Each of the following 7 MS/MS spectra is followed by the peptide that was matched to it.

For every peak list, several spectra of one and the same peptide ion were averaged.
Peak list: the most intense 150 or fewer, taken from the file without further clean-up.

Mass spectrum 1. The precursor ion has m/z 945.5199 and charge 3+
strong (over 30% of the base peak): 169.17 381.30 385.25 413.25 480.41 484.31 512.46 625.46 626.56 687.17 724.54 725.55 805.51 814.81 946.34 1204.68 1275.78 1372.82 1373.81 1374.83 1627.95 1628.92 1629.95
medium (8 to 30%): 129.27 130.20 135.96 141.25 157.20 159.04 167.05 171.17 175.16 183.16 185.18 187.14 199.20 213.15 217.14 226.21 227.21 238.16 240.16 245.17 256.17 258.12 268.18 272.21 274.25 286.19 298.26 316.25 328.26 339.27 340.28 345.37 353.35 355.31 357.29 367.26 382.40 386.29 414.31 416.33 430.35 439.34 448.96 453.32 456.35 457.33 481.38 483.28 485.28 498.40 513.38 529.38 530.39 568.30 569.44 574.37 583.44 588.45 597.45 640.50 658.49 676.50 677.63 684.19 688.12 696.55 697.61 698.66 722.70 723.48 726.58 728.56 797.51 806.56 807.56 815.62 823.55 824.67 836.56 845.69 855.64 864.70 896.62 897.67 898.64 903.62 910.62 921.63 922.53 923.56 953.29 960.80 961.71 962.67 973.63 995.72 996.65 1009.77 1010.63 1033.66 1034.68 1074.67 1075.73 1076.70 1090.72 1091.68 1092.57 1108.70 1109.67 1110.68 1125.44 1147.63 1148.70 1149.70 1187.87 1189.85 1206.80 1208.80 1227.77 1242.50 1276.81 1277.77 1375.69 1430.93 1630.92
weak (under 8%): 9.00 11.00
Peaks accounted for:
175.16 y_1
274.25 y_2
345.37 y_3
416.33 y_4
529.38 y_5
676.50 y_6
805.51 y_7
1033.66 y_9
1147.63 y_11
1204.68 y_12
1275.78 y_13
1372.82 y_14
687.17 y_14 2+
722.70 y_15 2+
1627.95 y_17
814.81 y_17 2+
199.20 b_2
328.26 b_3
385.25 b_4
484.31 b_5
413.25 b_8 2+
896.62 b_9
1108.70 b_11
696.55 b_14 2+
157.20 y_1-H2O
658.49 y_6-H2O
367.26 b_4-H2O
1373.81 b_14-H2O
171.17 a_2
357.29 a_4
456.35 a_5
797.51 a_8
1090.72 y_10 or b_11-H2O
386.29 b_4 M+1
1109.67 b_11 M+1
1276.81 y_13 M+1
1374.83 b_14-H2O M+1
Best match: VVEGVPFPAVLVPSAPAGGGLDEFLAAVR (99%)
Elemental formula: C132H208N32O37
Intensity explained: 38%

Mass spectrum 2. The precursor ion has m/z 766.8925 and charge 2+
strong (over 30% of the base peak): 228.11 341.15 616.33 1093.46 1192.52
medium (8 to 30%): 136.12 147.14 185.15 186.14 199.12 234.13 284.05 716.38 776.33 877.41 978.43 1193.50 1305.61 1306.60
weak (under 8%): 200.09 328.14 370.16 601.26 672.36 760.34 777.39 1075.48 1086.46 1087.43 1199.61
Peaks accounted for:
147.14 y_1
234.13 y_2
616.33 y_5
776.33 y_6
877.41 y_7
978.43 y_8
1093.46 y_9
1192.52 y_10
1305.61 y_11
228.11 b_2
341.15 b_3
1075.48 y_9-H2O
777.39 y_6 M+1
1193.50 y_10 M+1
1306.60 y_11 M+1
Best match: VQIVDTTC(+57.02)PWVSK (99%)
Elemental formula: C68H109N17O21S
Intensity explained: 73%

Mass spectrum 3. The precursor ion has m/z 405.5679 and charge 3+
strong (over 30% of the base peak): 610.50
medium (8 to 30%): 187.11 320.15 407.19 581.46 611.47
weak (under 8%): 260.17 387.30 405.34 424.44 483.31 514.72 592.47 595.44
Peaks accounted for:
260.17 y_2
610.50 y_5
514.72 y_9 2+
187.11 b_2
611.47 y_5 M+1
Best match: VSGFDVPRPIK (90%)
Elemental formula: C56H91N15O15
Intensity explained: 70%

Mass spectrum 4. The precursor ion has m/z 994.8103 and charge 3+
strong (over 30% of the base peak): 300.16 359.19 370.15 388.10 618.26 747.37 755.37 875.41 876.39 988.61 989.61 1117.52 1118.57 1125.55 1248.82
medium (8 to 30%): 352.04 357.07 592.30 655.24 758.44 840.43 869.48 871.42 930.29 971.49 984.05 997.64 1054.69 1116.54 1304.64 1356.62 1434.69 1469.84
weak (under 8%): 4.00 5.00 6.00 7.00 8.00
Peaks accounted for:
359.19 y_3
747.37 y_6
875.41 y_7
988.61 y_8
1125.55 y_9
1248.82 y_22 2+
388.10 b_3
618.26 b_5
755.37 b_6
997.64 b_18 2+
1054.69 b_19 2+
1118.57 b_20 2+
370.15 b_3-H2O
840.43 a_7
876.39 y_7 M+1
989.61 y_8 M+1
Best match: YSHVMHISSTVSGQLDDHLQSWDALR (90%)
Elemental formula: C129H196N38O42S
Intensity explained: 65%

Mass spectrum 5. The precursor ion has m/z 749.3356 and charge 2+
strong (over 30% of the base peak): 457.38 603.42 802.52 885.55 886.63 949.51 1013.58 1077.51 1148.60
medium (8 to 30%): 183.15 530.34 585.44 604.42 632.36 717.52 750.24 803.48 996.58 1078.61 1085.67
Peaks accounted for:
603.42 y_5
802.52 y_7
949.51 y_8
1077.51 y_9
1148.60 y_10
585.44 y_5-H2O
530.34 y_9-H2O 2+
604.42 y_5 M+1
803.48 y_7 M+1
1078.61 y_9 M+1
Best match: YGEAQM(+15.99)QAEEGLR (90%)
Elemental formula: C61H96N18O24S
Intensity explained: 56%

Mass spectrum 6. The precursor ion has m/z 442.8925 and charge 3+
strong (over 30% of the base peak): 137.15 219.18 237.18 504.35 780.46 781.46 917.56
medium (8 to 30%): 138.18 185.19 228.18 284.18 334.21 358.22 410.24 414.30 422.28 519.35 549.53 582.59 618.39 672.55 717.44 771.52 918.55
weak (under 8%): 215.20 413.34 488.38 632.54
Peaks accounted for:
504.35 y_4
780.46 y_6
917.56 y_7
582.59 y_9 2+
410.24 b_3
215.20 y_3-H2O 2+
519.35 a_4
781.46 y_6 M+1
918.55 y_7 M+1
Best match: YFVHYLGWNK (90%)
Elemental formula: C67H87N15O14
Intensity explained: 43%

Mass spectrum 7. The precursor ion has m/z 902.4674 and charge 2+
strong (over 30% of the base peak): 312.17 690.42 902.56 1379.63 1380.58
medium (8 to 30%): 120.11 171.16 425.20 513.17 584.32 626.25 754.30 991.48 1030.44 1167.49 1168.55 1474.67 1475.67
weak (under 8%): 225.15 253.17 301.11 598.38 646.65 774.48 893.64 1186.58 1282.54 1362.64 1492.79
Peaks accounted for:
754.30 y_6
1030.44 y_8
1167.49 y_9
584.32 y_9 2+
1282.54 y_10
1379.63 y_11
690.42 y_11 2+
1492.79 y_12
312.17 b_3
425.20 b_4
774.48 b_7
1362.64 y_11-NH3
1474.67 y_12-H2O
171.16 a_2
893.64 parent-H2O 2+
120.11 Imm-F
1168.55 y_9 M+1
1380.58 y_11 M+1
Best match: VVIIPDHYIFTSDER (90%)
Elemental formula: C83H126N20O25
Intensity explained: 79%

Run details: The specimen is from Zea mays. These are HCD spectra. Fragment masses are of low resolution, good to about 0.5 m/z.